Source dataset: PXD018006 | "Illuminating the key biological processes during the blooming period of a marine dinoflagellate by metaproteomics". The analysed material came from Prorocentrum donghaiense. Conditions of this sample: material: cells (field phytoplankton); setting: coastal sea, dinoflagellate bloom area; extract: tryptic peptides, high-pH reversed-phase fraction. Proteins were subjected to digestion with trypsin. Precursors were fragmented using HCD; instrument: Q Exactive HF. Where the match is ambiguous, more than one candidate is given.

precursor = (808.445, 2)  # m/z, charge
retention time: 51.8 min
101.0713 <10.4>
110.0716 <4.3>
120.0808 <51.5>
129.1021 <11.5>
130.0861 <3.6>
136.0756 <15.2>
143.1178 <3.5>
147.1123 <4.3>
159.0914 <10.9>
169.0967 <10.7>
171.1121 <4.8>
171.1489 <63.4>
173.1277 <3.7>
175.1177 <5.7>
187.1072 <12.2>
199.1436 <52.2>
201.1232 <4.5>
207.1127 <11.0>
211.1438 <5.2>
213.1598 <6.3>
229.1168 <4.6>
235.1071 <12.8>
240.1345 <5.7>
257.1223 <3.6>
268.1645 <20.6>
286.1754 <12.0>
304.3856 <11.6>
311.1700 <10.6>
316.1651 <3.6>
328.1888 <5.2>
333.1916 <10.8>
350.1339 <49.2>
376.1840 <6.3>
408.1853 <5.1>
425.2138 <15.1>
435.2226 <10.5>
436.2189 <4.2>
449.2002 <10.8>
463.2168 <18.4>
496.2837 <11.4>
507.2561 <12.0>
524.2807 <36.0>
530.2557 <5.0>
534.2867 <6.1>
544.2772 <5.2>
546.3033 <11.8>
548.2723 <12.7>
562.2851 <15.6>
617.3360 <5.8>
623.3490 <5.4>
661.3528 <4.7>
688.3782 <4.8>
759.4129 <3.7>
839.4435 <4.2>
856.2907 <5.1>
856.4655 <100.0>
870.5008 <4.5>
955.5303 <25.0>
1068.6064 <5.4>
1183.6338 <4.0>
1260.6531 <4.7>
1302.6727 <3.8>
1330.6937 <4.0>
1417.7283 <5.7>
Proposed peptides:
1. VVSFDIVPAAANVWK [0.99]
Modifications: none | Elemental formula: C77H118N18O20 | Calculated monoisotopic mass: 1614.8770 Da | Explained intensity: 80% | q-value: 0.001 | Order not shown by the fragments: N12-V13
Ion assignments: {"imm(F)": 120.0808, "y1-H2O": 129.1021, "y1-NH3": 130.0861, "y1": 147.1123, "imm(W)": 159.0914, "int. PA": 169.0967, "a2": 171.1489, "int. VS": 187.1072, "b2": 199.1436, "int. DI-CO": 201.1232, "int. SF-CO": 207.1127, "int. IV": 213.1598, "int. DI": 229.1168, "int. SF": 235.1071, "int. PAA": 240.1345, "int. AAN": 257.1223, "b3-H2O": 268.1645, "b3": 286.1754, "int. PAAA": 311.1700, "y2-NH3": 316.1651, "y2": 333.1916, "int. SFD": 350.1339, "int. FDI": 376.1840, "int. PAAAN": 425.2138, "int. VSFD": 449.2002, "int. SFDI": 463.2168, "int. PAAANV": 524.2807, "b5-H2O": 530.2557, "y4": 546.3033, "b5": 548.2723, "y5": 617.3360, "b6": 661.3528, "y6": 688.3782, "y7": 759.4129, "y8-NH3": 839.4435, "y8": 856.4655, "y9": 955.5303, "y10": 1068.6064, "y11": 1183.6338, "y12": 1330.6937, "y13": 1417.7283}